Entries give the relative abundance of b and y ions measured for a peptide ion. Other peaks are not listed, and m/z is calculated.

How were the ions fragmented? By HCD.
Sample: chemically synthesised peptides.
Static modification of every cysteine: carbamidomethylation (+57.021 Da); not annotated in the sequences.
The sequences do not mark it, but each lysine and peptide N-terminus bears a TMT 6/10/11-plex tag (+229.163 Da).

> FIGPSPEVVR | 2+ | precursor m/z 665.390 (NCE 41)
175.119 [81] (y1+)
274.187 [11] (y2+)
373.256 [34] (y3+)
377.239 [100] (b1+)
490.323 [41] (b2+)
502.298 [2] (y4+)
547.344 [46] (b3+)
599.351 [19] (y5+)
644.397 [3] (b4+)
686.383 [4] (y6+)
731.429 [55] (b5+)
783.436 [19] (y7+)
840.457 [51] (y8+)
953.541 [34] (y9+)
957.524 [38] (b7+)
1056.593 [8] (b8+)

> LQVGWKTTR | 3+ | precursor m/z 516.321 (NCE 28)
175.119 [100] (y1+)
276.167 [7] (y2+)
343.254 [28] (b1+)
367.740 [5] (y4++)
377.214 [4] (y3+)
460.779 [9] (y5++)
471.313 [35] (b2+)
489.290 [21] (y6++)
538.824 [18] (y7++)
570.381 [18] (b3+)
585.874 [93] (b6++)
602.854 [53] (y8++)
627.403 [26] (b4+)
636.397 [47] (b7++)
686.921 [98] (b8++)

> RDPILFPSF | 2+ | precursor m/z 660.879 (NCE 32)
166.086 [8] (y1+)
253.118 [16] (y2+)
350.171 [96] (y3+)
356.221 [9] (b4++)
386.271 [6] (b1+)
412.763 [39] (b5++)
486.297 [70] (b6++)
497.239 [23] (y4+)
501.298 [37] (b2+)
534.824 [27] (b7++)
578.340 [27] (b8++)
711.435 [14] (b4+)
820.460 [8] (y7+)
824.519 [50] (b5+)
971.588 [100] (b6+)
1155.672 [2] (b8+)

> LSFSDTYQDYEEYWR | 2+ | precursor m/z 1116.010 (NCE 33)
175.119 [33] (y1+)
343.254 [51] (b1+)
361.198 [3] (y2+)
430.286 [36] (b2+)
524.262 [26] (y3+)
577.355 [18] (b3+)
653.304 [25] (y4+)
664.387 [13] (b4+)
779.414 [65] (b5+)
880.461 [21] (b6+)
945.410 [100] (y6+)
1043.525 [18] (b7+)
1060.437 [12] (y7+)
1171.583 [13] (b8+)
1188.496 [12] (y8+)
1286.610 [37] (b9+)
1351.559 [11] (y9+)
1452.607 [38] (y10+)
1578.716 [6] (b11+)
1654.666 [11] (y12+)
1888.766 [13] (y14+)

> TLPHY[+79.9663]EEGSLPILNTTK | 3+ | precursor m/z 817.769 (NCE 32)
331.218 [4] (b1+)
339.710 [14] (b4++)
376.276 [32] (y1+)
403.253 [2] (y5++)
444.302 [22] (b2+)
461.225 [30] (b5++)
477.323 [39] (y2+)
508.321 [60] (y7++)
525.747 [40] (b6++)
541.355 [3] (b3+)
564.863 [7] (y8++)
578.371 [43] (y3+)
590.268 [49] (b7++)
618.779 [63] (b8++)
662.295 [80] (b9++)
678.414 [15] (b4+)
692.414 [94] (y4+)
718.837 [27] (b10++)
767.363 [15] (b11++)
805.498 [70] (y5+)
823.905 [11] (b12++)
880.447 [3] (b13++)
918.582 [13] (y6+)
921.443 [3] (b5+)
937.469 [2] (b14++)
1015.635 [100] (y7+)
1050.486 [2] (b6+)
1128.719 [3] (y8+)
1179.528 [4] (b7+)
1215.751 [2] (y9+)
1236.550 [4] (b8+)
1272.772 [4] (y10+)
1323.582 [4] (b9+)
1401.815 [1] (y11+)
1436.666 [12] (b10+)

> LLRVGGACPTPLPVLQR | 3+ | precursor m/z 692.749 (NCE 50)
175.119 [100] (y1+)
303.178 [18] (y2+)
306.695 [1] (y5++)
306.723 [10] (b3++)
343.254 [75] (b1+)
384.768 [2] (b5++)
413.279 [12] (b6++)
416.262 [22] (y3+)
448.798 [21] (b7++)
456.338 [40] (b2+)
515.330 [44] (y4+)
528.813 [60] (b8++)
577.339 [13] (b9++)
612.383 [63] (y5+)
627.863 [25] (b10++)
676.390 [4] (b11++)
725.467 [13] (y6+)
732.932 [2] (b12++)
768.529 [3] (b5+)
822.520 [42] (y7+)
825.551 [11] (b6+)
896.588 [13] (b7+)
923.567 [5] (y8+)
1020.620 [11] (y9+)
1056.619 [12] (b8+)
1180.651 [2] (y10+)
1254.719 [4] (b10+)
1308.709 [2] (y12+)
1365.731 [4] (y13+)
1464.856 [2] (b12+)

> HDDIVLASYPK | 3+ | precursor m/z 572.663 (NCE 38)
237.168 [16] (y2++)
299.145 [21] (b3++)
318.700 [1] (y3++)
355.687 [24] (b4++)
367.229 [2] (b1+)
376.276 [18] (y1+)
405.221 [19] (b5++)
461.763 [5] (b6++)
473.328 [100] (y2+)
482.256 [4] (b2+)
597.283 [32] (b3+)
636.392 [6] (y3+)
710.367 [38] (b4+)
723.424 [9] (y4+)
794.461 [5] (y5+)
809.435 [35] (b5+)
907.545 [1] (y6+)
922.520 [5] (b6+)
993.557 [2] (b7+)

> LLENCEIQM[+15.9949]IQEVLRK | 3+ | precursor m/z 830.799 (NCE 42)
266.692 [2] (y2++)
343.254 [100] (b1+)
372.768 [13] (y4++)
376.276 [71] (y1+)
437.290 [4] (y5++)
456.338 [59] (b2+)
501.319 [5] (y6++)
532.377 [6] (y2+)
557.861 [9] (y7++)
585.381 [55] (b3+)
645.461 [5] (y3+)
699.424 [31] (b4+)
744.529 [6] (y4+)
859.455 [18] (b5+)
873.572 [6] (y5+)
988.497 [41] (b6+)
1001.630 [8] (y6+)
1101.581 [11] (b7+)
1114.715 [8] (y7+)
1229.640 [7] (b8+)

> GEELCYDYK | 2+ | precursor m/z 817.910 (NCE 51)
287.192 [56] (b1+)
376.276 [20] (y1+)
416.234 [100] (b2+)
539.339 [16] (y2+)
545.277 [95] (b3+)
654.366 [1] (y3+)
658.361 [15] (b4+)
818.392 [4] (b5+)

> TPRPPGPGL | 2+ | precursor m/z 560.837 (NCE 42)
132.102 [1] (y1+)
189.123 [3] (y2+)
286.176 [37] (y3+)
331.218 [51] (b1+)
341.216 [3] (b4++)
343.198 [8] (y4+)
389.742 [1] (b5++)
418.253 [7] (b6++)
440.250 [22] (y5+)
495.290 [4] (b8++)
537.303 [100] (y6+)
584.372 [5] (b3+)
693.404 [1] (y7+)
790.457 [52] (y8+)
835.499 [2] (b6+)

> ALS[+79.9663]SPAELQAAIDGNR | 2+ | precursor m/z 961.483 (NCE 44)
175.119 [30] (y1+)
289.162 [2] (y2+)
301.207 [59] (b1+)
346.183 [100] (y3+)
414.291 [19] (b2+)
461.210 [6] (y4+)
574.294 [3] (y5+)
645.331 [4] (y6+)
716.369 [5] (y7+)
844.427 [3] (y8+)
957.511 [5] (y9+)
1086.554 [3] (y10+)
1254.644 [4] (y12+)
1341.676 [1] (y13+)